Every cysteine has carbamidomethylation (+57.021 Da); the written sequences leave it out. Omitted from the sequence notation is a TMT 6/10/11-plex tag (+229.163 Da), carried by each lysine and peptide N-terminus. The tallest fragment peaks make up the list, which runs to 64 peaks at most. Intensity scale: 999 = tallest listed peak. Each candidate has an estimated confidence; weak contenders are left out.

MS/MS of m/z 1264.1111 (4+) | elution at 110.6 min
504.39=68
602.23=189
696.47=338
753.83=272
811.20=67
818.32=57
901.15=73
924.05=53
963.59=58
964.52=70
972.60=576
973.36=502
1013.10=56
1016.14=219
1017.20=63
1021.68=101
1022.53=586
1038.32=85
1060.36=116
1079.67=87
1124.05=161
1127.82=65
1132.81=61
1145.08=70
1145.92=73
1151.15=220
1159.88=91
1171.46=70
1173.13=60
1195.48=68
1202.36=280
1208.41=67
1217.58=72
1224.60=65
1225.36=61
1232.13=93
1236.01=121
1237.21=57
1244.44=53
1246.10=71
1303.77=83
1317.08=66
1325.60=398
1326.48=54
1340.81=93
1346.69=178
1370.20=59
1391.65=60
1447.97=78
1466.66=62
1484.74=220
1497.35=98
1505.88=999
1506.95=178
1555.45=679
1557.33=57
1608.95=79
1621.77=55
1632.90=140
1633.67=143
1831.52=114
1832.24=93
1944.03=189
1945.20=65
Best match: AVSDWIDEQEKGSSEQAESDNMDVPPEDDSKEGAGEQK [0.99]
PTMs: only the fixed ones; Chemical formula: C200[13C]16H338N50[15N]4O82S; Calculated monoisotopic mass: 5052.4077 Da; Precursor mass error: +1.5 ppm; Bonds covered: 14 of 37; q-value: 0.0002; Source protein: Interleukin enhancer-binding factor 3 (ILF3, Q12906); Location: 44-81; Species: Homo sapiens; Measured neutral mass: 5052.415 Da
Matched peaks: 1505.88 is b23 2+; 1555.45 is b24 2+; 1022.53 is y15 2+; 1325.60 is b20 2+; 696.47 is y9 2+; 1202.36 is y18 2+; 753.83 is y10 2+; 1151.15 is b17-H2O 2+; 1484.74 is y34 3+; 602.23 is b4; 1346.69 is y31 3+; 1060.36 is b15 2+; 1831.52 is b29 2+; 1340.81 is y31-H2O 3+; 1159.88 is b17 2+; 1303.77 is y20 2+ or y30 3+; 1447.97 is b22 2+; 504.39 is y2; 1224.60 is b18 2+; 1391.65 is y9; 818.32 is y6; 1621.77 is y11

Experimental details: Sample organism: Homo sapiens. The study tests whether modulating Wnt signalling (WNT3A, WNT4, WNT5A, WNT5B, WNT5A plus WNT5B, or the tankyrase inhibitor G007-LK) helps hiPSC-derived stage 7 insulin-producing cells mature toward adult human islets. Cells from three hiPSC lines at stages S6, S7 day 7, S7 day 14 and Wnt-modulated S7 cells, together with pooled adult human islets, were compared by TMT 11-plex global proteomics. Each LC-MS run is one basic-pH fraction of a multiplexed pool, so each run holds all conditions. Proteins were subjected to digestion with trypsin. The fragmentation method was CID, and the measurements were made on Orbitrap Fusion. The fragment scans are low resolution (about ±0.5 m/z).